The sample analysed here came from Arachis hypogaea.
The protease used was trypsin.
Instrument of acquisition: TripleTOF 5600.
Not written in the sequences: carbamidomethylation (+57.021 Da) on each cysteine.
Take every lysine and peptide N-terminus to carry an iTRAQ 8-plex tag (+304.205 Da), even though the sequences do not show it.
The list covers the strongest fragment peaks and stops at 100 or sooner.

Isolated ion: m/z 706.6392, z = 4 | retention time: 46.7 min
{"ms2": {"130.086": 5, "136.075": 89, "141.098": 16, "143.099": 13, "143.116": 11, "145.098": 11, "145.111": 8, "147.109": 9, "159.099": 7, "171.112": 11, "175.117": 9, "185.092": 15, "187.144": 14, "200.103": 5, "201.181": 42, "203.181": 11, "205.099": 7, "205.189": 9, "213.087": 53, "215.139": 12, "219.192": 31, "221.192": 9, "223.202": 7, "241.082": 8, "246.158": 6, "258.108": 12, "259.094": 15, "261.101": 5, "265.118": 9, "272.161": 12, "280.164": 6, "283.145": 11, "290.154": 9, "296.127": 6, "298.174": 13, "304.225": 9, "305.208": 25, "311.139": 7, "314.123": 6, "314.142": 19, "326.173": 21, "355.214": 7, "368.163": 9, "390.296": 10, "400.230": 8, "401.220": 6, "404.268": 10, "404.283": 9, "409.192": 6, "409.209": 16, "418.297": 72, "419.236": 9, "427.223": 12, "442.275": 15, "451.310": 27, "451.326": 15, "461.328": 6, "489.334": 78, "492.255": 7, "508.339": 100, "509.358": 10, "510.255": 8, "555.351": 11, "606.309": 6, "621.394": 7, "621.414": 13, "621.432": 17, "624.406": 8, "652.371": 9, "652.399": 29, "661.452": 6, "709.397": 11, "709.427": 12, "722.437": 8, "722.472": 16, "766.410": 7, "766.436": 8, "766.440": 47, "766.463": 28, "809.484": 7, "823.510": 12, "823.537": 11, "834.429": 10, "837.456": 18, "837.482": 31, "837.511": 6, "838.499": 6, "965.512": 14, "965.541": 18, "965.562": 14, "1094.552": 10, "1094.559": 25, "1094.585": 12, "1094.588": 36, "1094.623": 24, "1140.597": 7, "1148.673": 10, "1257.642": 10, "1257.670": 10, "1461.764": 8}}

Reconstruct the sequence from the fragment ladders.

Charge 4+ and m/z 706.6392 put the neutral mass of the precursor at 2822.528 Da.

Take water plus a proton (19.018) as the start and read the y series from the C-terminus:
y1 451.310: +432.292 = K(+304.21)
y2 508.339: +57.029 = G
y3 621.432: +113.093 = L/I
y4 722.472: +101.040 = T
y5 823.510: +101.038 = T
y? 1148.673: +325.163 = an unread stretch
From the last y ion up to MH+: 1674.86 = an unread stretch

b ions: N-terminus first, starting mass one proton (1.007):
b1 418.297: +417.290 = L/I with the terminal +304.21
b2 489.334: +71.037 = A
b3 652.399: +163.065 = Y
b4 709.427: +57.028 = G
b5 766.440: +57.013 = G
b6 837.482: +71.042 = A
b7 965.541: +128.059 = Q
b8 1094.585: +129.044 = E
b9 1257.642: +163.057 = Y

Given the precursor mass, the b ion at 1257.642 and the y ion at 1148.673 break bonds that are 418.23 apart: an unread stretch

These singly charged ions give only part of the sequence: LAYGGAQEY<418.23><325.163>TTLGK. L stands for leucine or isoleucine, which have the same mass.

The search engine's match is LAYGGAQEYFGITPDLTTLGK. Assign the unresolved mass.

418.23: FGIT, 418.222 by calculation
325.163: PDL, 325.164 by calculation
Total: 2822.532 Da calculated, 2822.528 Da from the precursor.

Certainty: 99%
Ion assignments: 136.075 immonium Y | 246.158 y(2)-NH3²⁺ | 272.161 GIT internal | 326.173 PDL internal | 368.163 YFG internal | 390.296 a(1) | 418.297 b(1) | 451.310 y(1) | 489.334 b(2) | 508.339 y(2) | 621.432 y(3) | 624.406 a(3) | 652.399 b(3) | 709.427 b(4) | 722.472 y(4) | 766.440 b(5) | 809.484 a(6) | 823.510 y(5) | 837.482 b(6) | 965.541 b(7) | 1094.585 b(8) | 1148.673 y(8) | 1257.642 b(9)